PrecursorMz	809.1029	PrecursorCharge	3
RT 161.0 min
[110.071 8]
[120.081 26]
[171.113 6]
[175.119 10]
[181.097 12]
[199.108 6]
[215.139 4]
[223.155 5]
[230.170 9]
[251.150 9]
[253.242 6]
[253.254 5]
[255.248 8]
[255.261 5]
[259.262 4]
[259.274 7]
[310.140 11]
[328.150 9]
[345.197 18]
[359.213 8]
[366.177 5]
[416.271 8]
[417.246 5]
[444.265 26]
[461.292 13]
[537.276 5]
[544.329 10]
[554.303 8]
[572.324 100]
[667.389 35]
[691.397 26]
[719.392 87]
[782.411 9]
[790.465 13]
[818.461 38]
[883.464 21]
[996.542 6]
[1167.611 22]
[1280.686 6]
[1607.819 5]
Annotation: 175.119 -> y1 +R | 417.246 -> y3 +LE | 554.303 -> y4 +H | 667.389 -> y5 +L | 782.411 -> y6 +D | 883.464 -> y7 +T | 996.542 -> y8 +I | 1167.611 -> y10 +GN | 1280.686 -> y11 +L | 345.197 -> b1 +(+229.16)-D | 444.265 -> b2 +V | 572.324 -> b3 +Q | 719.392 -> b4 +F | 818.461 -> b5 +V | 537.276 -> y4-NH3 | 416.271 -> a2 | 544.329 -> a3 | 691.397 -> a4 | 790.465 -> a5 | 171.113 -> internal LG | 181.097 -> internal PT-H2O | 199.108 -> internal PT | 215.139 -> internal IT | 223.155 -> internal LH-CO | 251.150 -> internal LH | 310.140 -> internal PTE-H2O | 328.150 -> internal PTE | 366.177 -> internal DLH | 110.071 -> imm. H | 120.081 -> imm. F | 230.170 -> whole tag
Best candidate: (+229.16)-DVQFVPTELGNITDLHLER
Assignment confidence: 0.99
Elemental formula: C105[13C]4H174N27[15N]O34
Theoretical neutral mass: 2424.2852 Da
Mass error: +0.7 ppm
Cleavages seen: 14 of 18
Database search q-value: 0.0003
Source protein: Transmembrane protein 143 (MGAL_10B009482, A0A8B6FQ82)
Species: Mytilus galloprovincialis
Observed mass: 2424.287 Da

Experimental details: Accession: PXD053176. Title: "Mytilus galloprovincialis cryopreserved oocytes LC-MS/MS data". Source species: Mytilus galloprovincialis. Conditions of this sample: material: oocytes; multiplexed conditions: seawater control, DMSO 1.5 M, ethylene glycol 1.5 M, each cryoprotectant with flash freezing or monitored slow freezing; fraction: 4. Proteolysis was carried out with trypsin. Spectra from LTQ Orbitrap Elite.